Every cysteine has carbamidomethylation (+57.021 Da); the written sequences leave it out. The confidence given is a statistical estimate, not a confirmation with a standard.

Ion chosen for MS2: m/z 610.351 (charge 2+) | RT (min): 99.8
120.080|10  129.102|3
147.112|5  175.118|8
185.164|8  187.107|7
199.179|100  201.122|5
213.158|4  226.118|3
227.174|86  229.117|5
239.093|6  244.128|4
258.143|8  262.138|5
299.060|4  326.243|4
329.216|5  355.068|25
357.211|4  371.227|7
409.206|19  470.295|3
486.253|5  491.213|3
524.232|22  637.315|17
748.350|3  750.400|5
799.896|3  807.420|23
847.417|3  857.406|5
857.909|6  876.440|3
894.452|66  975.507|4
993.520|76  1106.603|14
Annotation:
147.11 → y1
262.14 → y2
409.21 → y3
524.23 → y4
637.32 → y5
750.40 → y6
807.42 → y7
894.45 → y8
993.52 → y9
1106.60 → y10
227.17 → b2
326.24 → b3
470.30 → b5
129.10 → y1-H2O
244.13 → y2-H2O
876.44 → y8-H2O
975.51 → y9-H2O
199.18 → a2
185.16 → internal LV-CO
187.11 → internal VS
201.12 → internal LD-CO
213.16 → internal LV
229.12 → internal LD
258.14 → internal SGL
357.21 → internal LVSG
371.23 → internal SGLL
491.21 → internal LDFD
120.08 → immonium F
Interpretation: ILVSGLLDFDK (0.99)
Mods: none; Chemical formula: C57H94N12O17; Calculated mass: 1218.6860 Da; Explained intensity: 87%; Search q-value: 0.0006; Precursor neutral mass: 1218.687 Da; Stretches of unproven order: none

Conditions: The sample derives from Stylophora pistillata. The sample: material: skeleton (cleaned skeletal powder); treatment: BS3 cross-linking; extract: EDTA-insoluble skeletal organic matrix. The digestion used trypsin. These spectra were measured on Q Exactive HF.